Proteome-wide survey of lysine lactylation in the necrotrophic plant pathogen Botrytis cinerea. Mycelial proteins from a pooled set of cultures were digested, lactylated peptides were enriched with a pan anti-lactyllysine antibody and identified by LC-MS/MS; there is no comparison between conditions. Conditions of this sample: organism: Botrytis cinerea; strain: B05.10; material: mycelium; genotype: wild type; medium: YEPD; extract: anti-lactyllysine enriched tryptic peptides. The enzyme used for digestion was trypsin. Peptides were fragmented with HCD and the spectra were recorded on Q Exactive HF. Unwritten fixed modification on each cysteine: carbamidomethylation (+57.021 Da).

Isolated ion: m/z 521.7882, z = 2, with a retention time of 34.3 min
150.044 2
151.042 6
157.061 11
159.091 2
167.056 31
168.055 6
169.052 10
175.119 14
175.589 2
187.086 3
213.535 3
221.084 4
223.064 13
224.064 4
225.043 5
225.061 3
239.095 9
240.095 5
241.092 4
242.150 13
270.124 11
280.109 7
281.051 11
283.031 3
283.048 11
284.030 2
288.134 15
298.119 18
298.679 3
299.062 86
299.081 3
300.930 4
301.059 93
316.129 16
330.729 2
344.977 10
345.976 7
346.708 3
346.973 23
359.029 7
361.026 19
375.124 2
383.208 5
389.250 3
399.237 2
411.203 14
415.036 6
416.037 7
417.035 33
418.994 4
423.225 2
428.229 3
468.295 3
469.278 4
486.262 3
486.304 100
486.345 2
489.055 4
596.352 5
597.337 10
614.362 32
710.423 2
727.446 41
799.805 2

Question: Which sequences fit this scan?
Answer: EWLQPK[hydroxyisobutyryl]R
Match confidence: fairly high, 90%
Other possibilities: none found

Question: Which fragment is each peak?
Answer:
159.091  immonium W
175.119  y1
288.134  a2
298.119  b2-H2O
316.129  b2
389.250  y2
411.203  b3-H2O
428.229  internal WLQ
468.295  y3-H2O
469.278  y3-NH3
486.304  y3
596.352  y4-H2O
597.337  y4-NH3
614.362  y4
710.423  y5-NH3
727.446  y5

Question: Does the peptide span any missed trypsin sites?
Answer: None were missed.

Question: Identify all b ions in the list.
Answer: b2.

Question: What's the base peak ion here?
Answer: That's y3 at m/z 486.304, in other words the last 3 residues (PKR), charge 1+.